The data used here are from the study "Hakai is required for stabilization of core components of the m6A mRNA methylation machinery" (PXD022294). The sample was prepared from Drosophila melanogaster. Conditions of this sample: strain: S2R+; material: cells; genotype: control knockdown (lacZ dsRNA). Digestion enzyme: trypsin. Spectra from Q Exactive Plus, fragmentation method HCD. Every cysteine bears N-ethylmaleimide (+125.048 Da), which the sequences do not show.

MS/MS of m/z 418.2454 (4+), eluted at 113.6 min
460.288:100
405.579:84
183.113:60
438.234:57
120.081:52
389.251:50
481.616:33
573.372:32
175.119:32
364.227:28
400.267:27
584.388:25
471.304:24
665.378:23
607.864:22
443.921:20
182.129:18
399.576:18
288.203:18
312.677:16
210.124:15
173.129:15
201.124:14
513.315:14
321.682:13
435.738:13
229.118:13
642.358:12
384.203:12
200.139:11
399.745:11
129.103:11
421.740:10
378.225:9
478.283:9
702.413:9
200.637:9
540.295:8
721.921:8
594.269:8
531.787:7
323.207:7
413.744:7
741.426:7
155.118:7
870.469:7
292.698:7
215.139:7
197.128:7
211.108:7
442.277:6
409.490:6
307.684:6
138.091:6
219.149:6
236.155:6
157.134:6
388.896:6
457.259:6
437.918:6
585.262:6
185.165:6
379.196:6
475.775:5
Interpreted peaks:
175.119,y1 +R
288.203,y2 +L
389.251,y3 +T
460.288,y4 +A
573.372,y5 +I
702.413,y6 +E
607.864,y10^2
405.579,y10^3
665.378,y11^2 +D
443.921,y11^3
721.921,y12^2 +L
481.616,y12^3
442.277,y4-18
210.124,b2-18
211.108,b2-17
323.207,b3-18
438.234,b4-18
475.775,b8-18^2
540.295,b9-18^2
200.139,a2
413.744,p-18^4
197.128,internal TL-18
201.124,internal LD-28
215.139,internal TL
229.118,internal LD
513.315,internal IRDK
Matches:
#1 QVLDIRDKEIATLR (prob. 0.99)
Mods: none | Mass error: +0.1 ppm | Matched intensity: 55%
Apparently also in the isolation window: FVHFVGHM[+15.9949]ESITVLAPKR (5+, m/z 417.63): b3 384.203, y3 400.267, y4 471.304, y5 584.388